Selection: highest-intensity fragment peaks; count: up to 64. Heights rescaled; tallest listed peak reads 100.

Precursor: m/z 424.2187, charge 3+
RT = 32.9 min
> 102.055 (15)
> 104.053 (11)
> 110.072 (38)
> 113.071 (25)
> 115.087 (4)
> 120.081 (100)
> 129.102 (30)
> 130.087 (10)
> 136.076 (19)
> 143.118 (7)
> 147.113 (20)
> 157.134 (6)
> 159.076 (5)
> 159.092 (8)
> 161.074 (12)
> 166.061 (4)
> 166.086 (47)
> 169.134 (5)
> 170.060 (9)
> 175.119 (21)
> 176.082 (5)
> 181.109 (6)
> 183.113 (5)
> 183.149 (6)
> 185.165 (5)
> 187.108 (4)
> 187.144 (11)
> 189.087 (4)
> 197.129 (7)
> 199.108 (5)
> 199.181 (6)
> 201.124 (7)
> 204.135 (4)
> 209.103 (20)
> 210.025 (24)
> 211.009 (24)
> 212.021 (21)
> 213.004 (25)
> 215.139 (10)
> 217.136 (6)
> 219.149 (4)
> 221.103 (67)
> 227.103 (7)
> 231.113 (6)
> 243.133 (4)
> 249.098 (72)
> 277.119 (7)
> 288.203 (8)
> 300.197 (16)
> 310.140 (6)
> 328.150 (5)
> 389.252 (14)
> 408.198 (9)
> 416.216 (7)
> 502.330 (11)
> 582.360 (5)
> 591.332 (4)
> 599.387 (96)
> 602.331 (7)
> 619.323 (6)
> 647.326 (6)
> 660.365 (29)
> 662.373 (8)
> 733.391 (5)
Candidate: HAAQKPETLEF (0.90)
PTMs: none | Theoretical neutral mass: 1269.6354 Da | Mass error: -0.8 ppm | Intensity explained: 25% | Neutral mass: 1269.634 Da
Ion assignments:
102.055  imm(E)
110.072  imm(H)
120.081  imm(F)
166.086  y1
181.109  a2
209.103  b2
277.119  y2-H2O
310.140  internal PET-H2O
328.150  internal PET
408.198  b4

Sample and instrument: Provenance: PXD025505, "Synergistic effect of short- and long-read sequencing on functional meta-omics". The study compares short-read, long-read and hybrid metagenomic assemblies for gene and protein prediction. For one human fecal sample from a healthy volunteer, metatranscriptomic and metaproteomic data were used to check the metagenome-based protein predictions. The single metaproteomic run is searched against the predicted protein databases. Sample details: organism: human gut metagenome; material: feces; clinical group: healthy; extract: protein fraction from sequential DNA/RNA/protein extraction, in-gel tryptic digest. Cleaved with trypsin. Spectra from Q Exactive HF.